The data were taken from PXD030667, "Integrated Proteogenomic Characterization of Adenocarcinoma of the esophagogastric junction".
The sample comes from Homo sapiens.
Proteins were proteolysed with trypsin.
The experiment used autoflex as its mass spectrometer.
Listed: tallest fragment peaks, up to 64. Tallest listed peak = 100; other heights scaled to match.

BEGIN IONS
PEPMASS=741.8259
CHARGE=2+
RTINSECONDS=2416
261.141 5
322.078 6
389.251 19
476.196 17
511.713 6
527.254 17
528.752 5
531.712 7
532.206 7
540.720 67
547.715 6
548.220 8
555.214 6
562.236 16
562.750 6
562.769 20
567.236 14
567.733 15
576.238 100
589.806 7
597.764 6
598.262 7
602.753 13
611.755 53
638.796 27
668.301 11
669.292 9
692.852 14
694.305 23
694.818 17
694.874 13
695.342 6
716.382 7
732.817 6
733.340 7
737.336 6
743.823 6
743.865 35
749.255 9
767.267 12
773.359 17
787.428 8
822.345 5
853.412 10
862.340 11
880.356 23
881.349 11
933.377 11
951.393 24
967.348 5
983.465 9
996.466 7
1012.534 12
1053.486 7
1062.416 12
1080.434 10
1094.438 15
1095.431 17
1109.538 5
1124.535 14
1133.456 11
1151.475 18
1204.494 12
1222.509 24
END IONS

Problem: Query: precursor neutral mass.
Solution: Result 1481.637 Da; calc: (m/z − 1.00728) × 2.

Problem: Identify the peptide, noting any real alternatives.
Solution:
1. ENS[+79.9663]REALAEAALE, high, 99%

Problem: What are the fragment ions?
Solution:
y2: 261.141
b8++: 476.196
b10-H3PO4++: 527.254
b9-H2O++: 531.712
b9-NH3++: 532.206
b9++: 540.720
b11-H3PO4++: 562.769
b10-H2O++: 567.236
b10-NH3++: 567.733
b10++: 576.238
b5-H3PO4: 598.262
b11-H2O++: 602.753
b11++: 611.755
b12++: 668.301
b6-H3PO4: 669.292
y7: 716.382
parent-H2O++: 732.817
b6-H2O: 749.255
b6: 767.267
y8: 787.428
b8-H3PO4: 853.412
b7-H2O: 862.340
b7: 880.356
b8-H2O: 933.377
b8: 951.393
b10-H3PO4: 1053.486
b9-H2O: 1062.416
b9: 1080.434
b11-H3PO4: 1124.535
b10-H2O: 1133.456
b10: 1151.475
b11-H2O: 1204.494
b11: 1222.509

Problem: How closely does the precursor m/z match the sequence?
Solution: From the calculated m/z, 741.8272, an error of -1.8 ppm follows.

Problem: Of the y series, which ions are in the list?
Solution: y2, y7 and y8.